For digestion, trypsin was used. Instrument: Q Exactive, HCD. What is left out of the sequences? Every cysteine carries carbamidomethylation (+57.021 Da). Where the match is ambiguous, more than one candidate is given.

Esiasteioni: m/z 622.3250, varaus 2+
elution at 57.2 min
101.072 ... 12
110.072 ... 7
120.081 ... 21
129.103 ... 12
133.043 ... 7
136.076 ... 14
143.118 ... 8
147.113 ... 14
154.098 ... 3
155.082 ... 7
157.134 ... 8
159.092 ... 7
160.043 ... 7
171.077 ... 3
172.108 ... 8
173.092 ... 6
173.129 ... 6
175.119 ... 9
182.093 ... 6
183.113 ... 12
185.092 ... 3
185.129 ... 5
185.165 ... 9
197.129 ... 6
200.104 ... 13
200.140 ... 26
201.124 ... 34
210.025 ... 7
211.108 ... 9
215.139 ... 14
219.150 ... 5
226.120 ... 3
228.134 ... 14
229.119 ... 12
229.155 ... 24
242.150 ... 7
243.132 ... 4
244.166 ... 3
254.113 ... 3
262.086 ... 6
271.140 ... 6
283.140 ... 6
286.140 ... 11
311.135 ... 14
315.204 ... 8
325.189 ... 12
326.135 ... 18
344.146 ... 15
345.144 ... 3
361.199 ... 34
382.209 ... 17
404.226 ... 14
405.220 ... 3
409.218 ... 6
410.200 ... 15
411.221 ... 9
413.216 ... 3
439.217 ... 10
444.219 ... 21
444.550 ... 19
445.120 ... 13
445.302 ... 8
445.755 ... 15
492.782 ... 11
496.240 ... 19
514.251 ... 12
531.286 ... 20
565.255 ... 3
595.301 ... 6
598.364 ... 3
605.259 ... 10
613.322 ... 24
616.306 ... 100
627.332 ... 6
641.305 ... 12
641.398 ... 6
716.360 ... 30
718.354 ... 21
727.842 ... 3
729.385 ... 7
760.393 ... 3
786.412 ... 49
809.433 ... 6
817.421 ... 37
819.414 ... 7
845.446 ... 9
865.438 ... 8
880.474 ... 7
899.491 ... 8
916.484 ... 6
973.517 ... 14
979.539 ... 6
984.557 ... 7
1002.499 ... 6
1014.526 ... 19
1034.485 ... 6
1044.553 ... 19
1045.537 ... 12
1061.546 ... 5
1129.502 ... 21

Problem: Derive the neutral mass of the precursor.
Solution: Neutral mass: 1242.635 Da; formula: (m/z − 1.00728) × 2.

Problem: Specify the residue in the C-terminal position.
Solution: Arginine (R)

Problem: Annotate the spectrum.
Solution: 817.421 (y6), 361.199 (y2), 613.322 (prec-H2O++), 718.354 (y5), 1044.553 (y9), 410.200 (b5-NH3), 311.135 (b4-NH3), 973.517 (y8), 228.134 (internal-AGV), 200.104 (b2), 101.072 (a1), 175.119 (y1), 865.438 (b9-H2O), 172.108 (a2), 159.092 (immonium W), 916.484 (y7), 182.093 (b2-H2O), 271.140 (b3), 409.218 (y6++), 254.113 (b3-NH3)

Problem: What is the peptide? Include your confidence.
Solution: QAAGVVIEDWR
Assignment confidence: 99%
Also possible: nothing close

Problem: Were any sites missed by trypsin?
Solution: Missed cleavages: none.

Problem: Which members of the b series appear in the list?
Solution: b2 and b3.

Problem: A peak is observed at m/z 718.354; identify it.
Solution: The signal at m/z 718.354 corresponds to y5, namely the last 5 residues (IEDWR), charge 1+.

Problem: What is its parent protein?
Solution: IgGFc-binding protein (FCGBP, Q9Y6R7), residues 1931 to 1941.